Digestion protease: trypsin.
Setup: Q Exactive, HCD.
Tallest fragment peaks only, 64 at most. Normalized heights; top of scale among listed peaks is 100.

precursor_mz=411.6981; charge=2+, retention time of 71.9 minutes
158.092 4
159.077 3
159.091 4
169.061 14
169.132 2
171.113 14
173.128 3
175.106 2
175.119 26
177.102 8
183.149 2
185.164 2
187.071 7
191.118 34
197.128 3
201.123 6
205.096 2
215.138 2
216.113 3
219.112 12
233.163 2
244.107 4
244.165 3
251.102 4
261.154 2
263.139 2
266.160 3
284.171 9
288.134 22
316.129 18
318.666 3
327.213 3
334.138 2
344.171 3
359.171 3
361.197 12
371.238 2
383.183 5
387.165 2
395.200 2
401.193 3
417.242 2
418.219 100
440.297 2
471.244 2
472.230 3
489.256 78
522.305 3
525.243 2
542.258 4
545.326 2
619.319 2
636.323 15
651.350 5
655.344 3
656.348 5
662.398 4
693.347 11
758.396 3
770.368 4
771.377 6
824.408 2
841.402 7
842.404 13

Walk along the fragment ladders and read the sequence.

The precursor's neutral mass is 821.382 Da, given m/z 411.6981 and charge 2+.

The y-ion series, read from the C-terminus, with a start of 19.018 (water plus a proton):
y1 175.119: +156.101 = R
y2 361.197: +186.078 = W
y3 418.219: +57.022 = G
y4 489.256: +71.037 = A
y5 636.323: +147.067 = F
y6 693.347: +57.024 = G
From the end of the y ladder to the whole peptide (MH+): 129.04 = E

b series, read from the N-terminus, beginning at a proton (1.007):
b 187.071: +186.064 = possibly W, or A + D, or E + G (order not shown)
b 334.138: +147.067 = F

Spectrum assigned to EGFAGWR (calc. 821.382 Da).

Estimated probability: 0.99
Peak assignments: y1 at 175.12, y2 at 361.20, y3 at 418.22, y4 at 489.26, y5 at 636.32, y5++ at 318.67, y6 at 693.35, b2 at 187.07, b3 at 334.14, y1-NH3 at 158.09, y2-NH3 at 344.17, y3-NH3 at 401.19, y4-H2O at 471.24, y4-NH3 at 472.23, b2-H2O at 169.06, b3-H2O at 316.13, b4-H2O at 387.17, a2 at 159.08, int(GF-CO) at 177.10, int(FA-CO) at 191.12, int(GF) at 205.10, int(GW-CO) at 216.11, int(FA) at 219.11, int(GW) at 244.11, immonium W at 159.09